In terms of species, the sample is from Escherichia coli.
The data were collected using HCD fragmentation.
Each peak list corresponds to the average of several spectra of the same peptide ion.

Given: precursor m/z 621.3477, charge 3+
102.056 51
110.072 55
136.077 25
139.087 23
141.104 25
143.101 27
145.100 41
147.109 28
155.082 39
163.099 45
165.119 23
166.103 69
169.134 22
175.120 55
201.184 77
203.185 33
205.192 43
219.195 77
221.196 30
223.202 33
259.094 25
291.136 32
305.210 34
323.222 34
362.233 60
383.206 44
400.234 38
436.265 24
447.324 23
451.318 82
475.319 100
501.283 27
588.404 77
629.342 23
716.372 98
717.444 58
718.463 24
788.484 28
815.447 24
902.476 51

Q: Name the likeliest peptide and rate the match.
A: (+304.21)-GILEATASVSQTPQR (prob. 0.99)

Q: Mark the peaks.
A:
* 102.056 = imm(E)
* 175.120 = y(1)
* 305.210 = intact tag
* 362.233 = b(1)
* 383.206 = y(3)-NH3
* 400.234 = y(3)
* 447.324 = a(2)
* 475.319 = b(2)
* 501.283 = y(4)
* 588.404 = b(3)
* 629.342 = y(5)
* 716.372 = y(6)
* 717.444 = b(4)
* 788.484 = b(5)
* 815.447 = y(7)
* 902.476 = y(8)

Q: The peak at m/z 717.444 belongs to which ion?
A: m/z 717.444 is assigned as b(4), that is, the first 4 residues (GILE), charge 1+.

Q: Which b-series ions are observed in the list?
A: b1, b2, b3, b4 and b5.

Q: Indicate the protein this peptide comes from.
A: AsmA family protein YicH (yicH, P31433), residues 470 to 484.

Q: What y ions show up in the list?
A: y1, y3, y4, y5, y6, y7 and y8.